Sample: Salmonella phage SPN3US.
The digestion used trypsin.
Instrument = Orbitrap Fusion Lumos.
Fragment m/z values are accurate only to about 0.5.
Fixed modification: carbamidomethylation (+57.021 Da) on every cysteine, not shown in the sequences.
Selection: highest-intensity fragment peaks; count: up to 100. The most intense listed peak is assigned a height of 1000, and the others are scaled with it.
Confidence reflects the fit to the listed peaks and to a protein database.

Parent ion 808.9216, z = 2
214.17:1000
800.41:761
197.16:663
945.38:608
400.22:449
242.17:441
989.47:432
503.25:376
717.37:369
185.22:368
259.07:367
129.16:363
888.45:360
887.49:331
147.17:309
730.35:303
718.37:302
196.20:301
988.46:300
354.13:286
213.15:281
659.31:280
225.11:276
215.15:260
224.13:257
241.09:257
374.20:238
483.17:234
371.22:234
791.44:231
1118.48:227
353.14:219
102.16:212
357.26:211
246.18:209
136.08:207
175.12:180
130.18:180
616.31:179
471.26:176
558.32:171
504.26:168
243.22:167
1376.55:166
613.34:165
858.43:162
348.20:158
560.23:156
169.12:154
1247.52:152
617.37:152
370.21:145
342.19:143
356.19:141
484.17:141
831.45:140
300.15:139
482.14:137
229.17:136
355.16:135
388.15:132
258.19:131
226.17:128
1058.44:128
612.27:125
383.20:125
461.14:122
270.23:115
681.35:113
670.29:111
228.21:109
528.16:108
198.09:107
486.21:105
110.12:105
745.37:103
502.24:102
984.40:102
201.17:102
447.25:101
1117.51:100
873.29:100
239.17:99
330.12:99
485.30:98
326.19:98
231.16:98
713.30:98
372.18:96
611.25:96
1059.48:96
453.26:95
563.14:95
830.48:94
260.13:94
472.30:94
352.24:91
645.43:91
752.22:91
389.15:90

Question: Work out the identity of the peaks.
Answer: y1 at 147.17, y2 at 246.18, y3 at 374.20, y4 at 503.25, y5 at 616.31, y6 at 717.37, y7 at 830.48, y8 at 887.49, y9 at 988.46, y10 at 1117.51, b2 at 242.17, b3 at 371.22, b6 at 730.35, y1-H2O at 129.16, y2-NH3 at 229.17, y3-H2O at 356.19, y4-NH3 at 486.21, b2-H2O at 224.13, b2-NH3 at 225.11, b3-H2O at 353.14, b3-NH3 at 354.13, b4-H2O at 482.14, b4-NH3 at 483.17, b5-H2O at 611.25, b5-NH3 at 612.27, b6-NH3 at 713.30, b9-NH3 at 984.40, a2 at 214.17, y4 M+1 at 504.26

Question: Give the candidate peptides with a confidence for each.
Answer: {"QIEEETGLTIEQVK": 0.99}

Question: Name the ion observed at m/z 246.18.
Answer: The m/z 246.18 peak is y2, meaning the last 2 residues (VK), charge 1+.

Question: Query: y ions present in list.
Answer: y1, y2, y3, y4, y5, y6, y7, y8, y9 and y10.